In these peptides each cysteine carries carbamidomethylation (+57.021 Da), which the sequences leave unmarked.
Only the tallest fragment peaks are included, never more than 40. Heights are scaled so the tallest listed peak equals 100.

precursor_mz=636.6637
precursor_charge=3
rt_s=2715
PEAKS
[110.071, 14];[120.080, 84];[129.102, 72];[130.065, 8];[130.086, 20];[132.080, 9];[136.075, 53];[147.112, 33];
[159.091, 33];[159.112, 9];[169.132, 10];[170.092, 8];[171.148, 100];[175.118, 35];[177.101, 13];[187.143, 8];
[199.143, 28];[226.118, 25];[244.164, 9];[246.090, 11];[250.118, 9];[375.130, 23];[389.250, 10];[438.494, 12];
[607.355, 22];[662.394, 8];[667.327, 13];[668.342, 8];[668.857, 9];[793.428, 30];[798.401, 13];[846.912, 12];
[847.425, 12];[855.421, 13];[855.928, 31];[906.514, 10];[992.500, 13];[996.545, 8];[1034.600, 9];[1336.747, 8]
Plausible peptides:
* VVNMEWDKIWAFNKK, confident, 99%
Mods: none; Formula: C90H134N22O22S; Precursor error: -3.7 ppm; Protein's organism: Homo sapiens; Measured neutral mass: 1906.969 Da; Order not fixed by the main ion series: M4-D7, A11-F12, N13-K14
Assignments: 147.112: y1 +K, 389.250: y3 +NK, 607.355: y5 +AF, 793.428: y6 +W, 906.514: y7 +I, 1034.600: y8 +K, 798.401: y12^2, 855.421: y13^2 +N, 199.143: b2 +VV, 129.102: y1-18, 130.086: y1-17, 846.912: y13-17^2, 171.148: a2, 246.090: internal NM, 375.130: internal NME, 120.080: Imm-F, 159.091: Imm-W

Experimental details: The sample comes from Homo sapiens. For these spectra the fragmentation method was HCD.